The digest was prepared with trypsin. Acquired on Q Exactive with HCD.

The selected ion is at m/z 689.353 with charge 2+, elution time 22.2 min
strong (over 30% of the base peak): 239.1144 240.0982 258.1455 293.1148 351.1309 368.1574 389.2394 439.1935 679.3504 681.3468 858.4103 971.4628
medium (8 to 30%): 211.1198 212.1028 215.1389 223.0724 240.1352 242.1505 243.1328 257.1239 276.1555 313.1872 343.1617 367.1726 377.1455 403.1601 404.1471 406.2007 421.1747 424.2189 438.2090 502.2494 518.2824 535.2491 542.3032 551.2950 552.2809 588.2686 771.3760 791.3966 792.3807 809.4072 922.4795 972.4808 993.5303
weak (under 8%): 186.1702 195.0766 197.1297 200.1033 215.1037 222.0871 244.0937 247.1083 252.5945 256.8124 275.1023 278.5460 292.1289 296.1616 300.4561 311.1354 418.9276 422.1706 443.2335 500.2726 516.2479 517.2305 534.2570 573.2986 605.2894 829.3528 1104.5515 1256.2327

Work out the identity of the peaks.
m/z 276.16: y2 +EK
m/z 389.24: y3 +L
m/z 518.28: y4 +E
m/z 681.35: y5 +Y
m/z 809.41: y6 +Q
m/z 922.48: y7 +L
m/z 993.53: y8 +A
m/z 257.12: b2 +QQ
m/z 258.15: y2-H2O
m/z 500.27: y4-H2O
m/z 791.40: y6-H2O
m/z 792.38: y6-NH3
m/z 1104.55: y9-NH3
m/z 239.11: b2-H2O
m/z 240.10: b2-NH3
m/z 367.17: b3-H2O
m/z 368.16: b3-NH3
m/z 438.21: b4-H2O
m/z 439.19: b4-NH3
m/z 551.30: b5-H2O
m/z 552.28: b5-NH3
m/z 679.35: b6-H2O
m/z 971.46: b8-H2O
m/z 200.10: int QA
m/z 215.14: int EL-CO
m/z 242.15: int LQ
m/z 243.13: int EL
m/z 275.10: int YE-H2O
m/z 292.13: int QY
m/z 293.11: int YE
m/z 313.19: int QAL
m/z 403.16: int QYE-H2O
m/z 406.20: int YEL
m/z 421.17: int QYE
m/z 534.26: int LQYE

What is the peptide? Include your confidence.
{"QQQALQYELEK": "99%"}

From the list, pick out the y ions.
y2, y3, y4, y5, y6, y7 and y8.

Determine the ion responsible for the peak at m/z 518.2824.
Peak m/z 518.2824 -> y4: the last 4 residues (ELEK), charge 1+.

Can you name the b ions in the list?
b2.